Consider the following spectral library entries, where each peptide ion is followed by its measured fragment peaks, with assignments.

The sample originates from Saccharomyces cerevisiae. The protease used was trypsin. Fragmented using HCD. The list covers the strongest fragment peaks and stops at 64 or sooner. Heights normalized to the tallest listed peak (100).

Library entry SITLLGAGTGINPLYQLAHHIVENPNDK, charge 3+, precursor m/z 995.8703
[173.129:54] a(2)
[187.145:32] int(IT-CO)
[197.129:10] int(IT-H2O)
[201.124:45] b(2)
[215.140:35] int(IT)
[284.162:98] b(3)-H2O
[302.172:92] b(3)
[310.215:7] int(ITL-H2O)
[327.131:9] int(PND)
[328.227:9] int(ITL)
[369.253:11]
[379.237:10]
[387.262:10] a(4)
[397.246:100] b(4)-H2O
[415.257:43] b(4)
[429.247:8]
[436.259:7]
[439.232:8]
[454.268:10]
[456.212:7] y(4)-NH3
[473.237:72] y(4)
[492.320:7]
[500.346:7] a(5)
[510.332:13] b(5)-H2O
[525.307:9]
[528.341:8] b(5)
[553.279:8]
[567.353:12] b(6)-H2O
[570.244:8]
[587.280:40] y(5)
[638.391:8] b(7)-H2O
[716.324:26] y(6)
[815.392:29] y(7)
[928.478:19] y(8)
[944.494:47] y(16)^2
[993.514:10]
[1001.515:26] y(17)^2
[1058.064:8] y(18)^2
[1058.552:10]
[1065.537:28] y(9)
[1086.578:27] y(19)^2
[1128.585:7] y(20)-NH3^2
[1137.101:14] y(20)^2
[1156.593:15] y(21)-H2O^2
[1165.607:47] y(21)^2
[1167.096:11]
[1201.126:21] y(22)^2
[1202.603:30] y(10)
[1212.109:7]
[1220.629:12] y(23)-H2O^2
[1221.128:25] y(23)-NH3^2
[1229.639:81] y(23)^2
[1273.633:20] y(11)
[1277.671:9] y(24)-NH3^2
[1286.185:26] y(24)^2
[1287.660:9]
[1343.232:6]
[1386.713:13] y(12)
[1393.749:10]
[1415.741:9]
[1497.744:8] y(13)-NH3
[1514.782:11] y(13)
[1677.843:11] y(14)
[1887.973:12] y(16)
Confidence: 0.99

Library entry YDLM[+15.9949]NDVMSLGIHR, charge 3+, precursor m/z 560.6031
[104.053:41] immonium M
[110.072:25] immonium H
[120.081:35]
[129.103:24]
[130.087:8]
[136.076:100] immonium Y
[143.118:7]
[147.101:8]
[147.114:9]
[157.098:9]
[171.150:41]
[173.129:11] int(SL-CO)
[175.120:29] y(1)
[180.104:7]
[185.166:21]
[199.145:12]
[201.124:13] int(SL)
[215.141:12]
[230.077:8] int(ND)
[233.093:10]
[251.105:12] a(2)
[261.129:7] int(LM[+15.9949])
[262.088:7] int(M[+15.9949]N)
[279.099:16] b(2)
[295.151:7] y(2)-NH3
[312.179:16] y(2)
[329.147:7] int(NDV)
[377.118:8]
[392.183:8] b(3)
[425.264:10] y(3)
[482.286:75] y(4)
[490.203:10] int(DLM[+15.9949]N)
[535.746:10]
[539.216:9] b(4)
[557.762:12]
[595.371:25] y(5)
[599.792:20]
[612.809:11]
[621.803:17]
[648.300:11]
[657.298:11]
[670.294:11]
[677.333:11]
[679.302:22]
[682.402:75] y(6)
[690.851:10]
[691.371:13]
[721.341:27]
[728.840:9]
[733.899:8]
[734.360:13]
[734.841:8]
[743.352:39]
[768.287:20] b(6)
[770.866:17]
[783.894:9]
[792.885:25]
[813.442:53] y(7)
[912.515:13] y(8)
[926.506:7]
[936.469:8]
[1027.551:11]
[1141.598:11]
[1142.575:9]
Confidence: 0.99